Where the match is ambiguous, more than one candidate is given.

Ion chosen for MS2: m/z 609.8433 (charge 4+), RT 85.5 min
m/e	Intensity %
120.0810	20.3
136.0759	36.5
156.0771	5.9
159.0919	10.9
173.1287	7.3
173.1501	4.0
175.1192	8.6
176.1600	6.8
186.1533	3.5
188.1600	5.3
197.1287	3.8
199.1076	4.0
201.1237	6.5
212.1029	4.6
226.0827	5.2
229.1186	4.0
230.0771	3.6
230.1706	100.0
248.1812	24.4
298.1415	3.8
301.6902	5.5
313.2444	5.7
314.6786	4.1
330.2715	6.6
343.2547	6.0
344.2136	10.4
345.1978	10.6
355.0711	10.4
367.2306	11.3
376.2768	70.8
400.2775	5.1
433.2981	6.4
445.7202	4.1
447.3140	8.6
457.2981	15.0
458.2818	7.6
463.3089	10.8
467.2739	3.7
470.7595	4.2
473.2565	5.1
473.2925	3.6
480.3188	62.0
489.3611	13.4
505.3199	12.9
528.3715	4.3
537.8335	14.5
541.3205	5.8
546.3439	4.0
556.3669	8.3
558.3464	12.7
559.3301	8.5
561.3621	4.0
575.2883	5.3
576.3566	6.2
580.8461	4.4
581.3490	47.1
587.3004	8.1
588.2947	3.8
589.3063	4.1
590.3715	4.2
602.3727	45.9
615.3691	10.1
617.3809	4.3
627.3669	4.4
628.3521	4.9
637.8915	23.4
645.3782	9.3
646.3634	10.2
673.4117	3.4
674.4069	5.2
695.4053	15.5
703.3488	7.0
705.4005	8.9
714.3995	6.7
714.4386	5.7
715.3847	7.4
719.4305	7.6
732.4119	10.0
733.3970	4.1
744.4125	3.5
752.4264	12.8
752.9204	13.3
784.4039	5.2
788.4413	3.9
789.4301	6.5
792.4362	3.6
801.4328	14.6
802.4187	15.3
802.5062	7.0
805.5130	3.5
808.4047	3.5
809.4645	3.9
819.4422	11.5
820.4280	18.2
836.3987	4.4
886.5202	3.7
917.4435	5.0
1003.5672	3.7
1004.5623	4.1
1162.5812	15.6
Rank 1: (+229.16)-NLTSSSLN(+0.98)DISDK(+229.16)PEK(+229.16) (0.95)
Calculated monoisotopic mass: 2435.3364 Da
Mass error: +3.2 ppm
Cleavages seen: 15 of 15
Precursor neutral mass: 2435.344 Da
Residues whose order the peaks leave open: none
Explained peaks: 173.1287 (int SL-CO), 201.1237 (int SL), 229.1186 (int LN(+0.98)), 230.1706 (cleaved tag), 301.6902 (y(3)++), 344.2136 (b(1)), 376.2768 (y(1)), 457.2981 (b(2)), 473.2925 (int DK(+229.16)), 480.3188 (y(4)++), 505.3199 (y(2)), 537.8335 (y(5)++), 541.3205 (b(3)-NH3), 558.3464 (b(3)), 581.3490 (y(6)++), 602.3727 (y(3)), 617.3809 (a(4)), 627.3669 (b(4)-H2O), 628.3521 (b(4)-NH3), 637.8915 (y(7)++), 645.3782 (b(4)), 673.4117 (int ISDK(+229.16)), 695.4053 (y(8)++), 714.3995 (b(5)-H2O), 715.3847 (b(5)-NH3), 732.4119 (b(5)), 744.4125 (y(9)-NH3++), 752.9204 (y(9)++), 801.4328 (b(6)-H2O), 802.4187 (b(6)-NH3), 809.4645 (y(10)++), 819.4422 (b(6)), 1162.5812 (b(9))

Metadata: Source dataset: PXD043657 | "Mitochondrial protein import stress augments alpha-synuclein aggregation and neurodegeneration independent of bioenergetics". The analysed material came from Mus musculus. Recorded for this sample: material: spinal cord, Triton X-100 insoluble fraction; extract: 0.5% Triton X-100 insoluble fraction. Digested with trypsin. MS/MS acquired on Orbitrap Fusion Lumos.